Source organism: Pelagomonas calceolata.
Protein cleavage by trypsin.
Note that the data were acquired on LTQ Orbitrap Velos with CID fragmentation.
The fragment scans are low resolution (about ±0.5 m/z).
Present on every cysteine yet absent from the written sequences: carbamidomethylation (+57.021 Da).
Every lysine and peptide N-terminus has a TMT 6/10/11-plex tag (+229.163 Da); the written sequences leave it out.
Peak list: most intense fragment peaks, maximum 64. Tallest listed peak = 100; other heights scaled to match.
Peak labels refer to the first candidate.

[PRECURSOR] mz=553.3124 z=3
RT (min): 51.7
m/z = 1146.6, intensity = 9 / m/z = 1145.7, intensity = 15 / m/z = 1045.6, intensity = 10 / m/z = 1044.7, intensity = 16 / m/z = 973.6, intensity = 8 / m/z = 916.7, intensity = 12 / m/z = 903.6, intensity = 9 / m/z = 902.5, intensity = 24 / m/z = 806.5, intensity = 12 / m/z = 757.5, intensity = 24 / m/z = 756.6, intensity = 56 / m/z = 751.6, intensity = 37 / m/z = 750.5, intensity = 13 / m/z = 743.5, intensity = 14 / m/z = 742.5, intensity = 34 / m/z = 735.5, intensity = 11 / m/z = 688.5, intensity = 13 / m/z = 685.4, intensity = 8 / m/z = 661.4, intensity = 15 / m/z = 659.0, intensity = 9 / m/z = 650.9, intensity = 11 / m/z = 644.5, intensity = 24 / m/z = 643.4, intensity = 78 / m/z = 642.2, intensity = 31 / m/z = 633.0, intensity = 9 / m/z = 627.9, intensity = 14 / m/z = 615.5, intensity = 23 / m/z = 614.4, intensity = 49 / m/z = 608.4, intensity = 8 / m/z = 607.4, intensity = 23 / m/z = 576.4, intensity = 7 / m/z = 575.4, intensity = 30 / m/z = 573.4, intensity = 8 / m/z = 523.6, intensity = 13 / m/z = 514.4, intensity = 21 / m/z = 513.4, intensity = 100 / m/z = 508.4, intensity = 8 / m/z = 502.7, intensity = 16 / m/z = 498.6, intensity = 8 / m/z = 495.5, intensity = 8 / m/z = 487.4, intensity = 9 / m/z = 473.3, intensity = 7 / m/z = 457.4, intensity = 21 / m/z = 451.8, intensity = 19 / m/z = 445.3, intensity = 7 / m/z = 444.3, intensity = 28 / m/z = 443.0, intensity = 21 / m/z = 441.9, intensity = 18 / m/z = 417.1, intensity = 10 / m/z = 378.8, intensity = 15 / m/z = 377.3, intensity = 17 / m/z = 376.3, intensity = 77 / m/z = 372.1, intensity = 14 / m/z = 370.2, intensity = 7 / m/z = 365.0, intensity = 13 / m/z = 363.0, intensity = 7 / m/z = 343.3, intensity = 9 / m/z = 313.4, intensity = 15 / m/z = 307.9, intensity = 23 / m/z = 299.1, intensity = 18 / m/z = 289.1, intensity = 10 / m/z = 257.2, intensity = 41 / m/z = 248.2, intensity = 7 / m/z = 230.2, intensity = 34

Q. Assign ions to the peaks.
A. 376.3 y1 | 513.4 y2 | 257.2 y2(2+) | 614.4 y3 | 307.9 y3(2+) | 685.4 y4 | 742.5 y5 | 372.1 y5(2+) | 902.5 y6 | 451.8 y6(2+) | 508.4 y7(2+) | 343.3 b1 | 457.4 b2 | 643.4 b3 | 756.6 b4 | 916.7 b5 | 973.6 b6 | 487.4 b6(2+) | 1044.7 b7 | 1145.7 b8 | 573.4 b8(2+) | 642.2 b9(2+) | 633.0 b9-H2O(2+) | 377.3 y1 isotope | 514.4 y2 isotope | 644.5 b3 isotope | 743.5 y5 isotope | 757.5 b4 isotope | 903.6 y6 isotope | 1045.6 b7 isotope | 1146.6 b8 isotope

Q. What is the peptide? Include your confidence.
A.
1) INWICGATHK (near certain)

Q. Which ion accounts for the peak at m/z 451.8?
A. You are looking at y6(2+) at m/z 451.8, which corresponds to the last 6 residues (CGATHK), charge 2+.

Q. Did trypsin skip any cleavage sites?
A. Zero.

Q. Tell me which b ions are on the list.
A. b1, b2, b3, b4, b5, b6, b7, b8 and b9.

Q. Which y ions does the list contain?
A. y1, y2, y3, y4, y5, y6 and y7.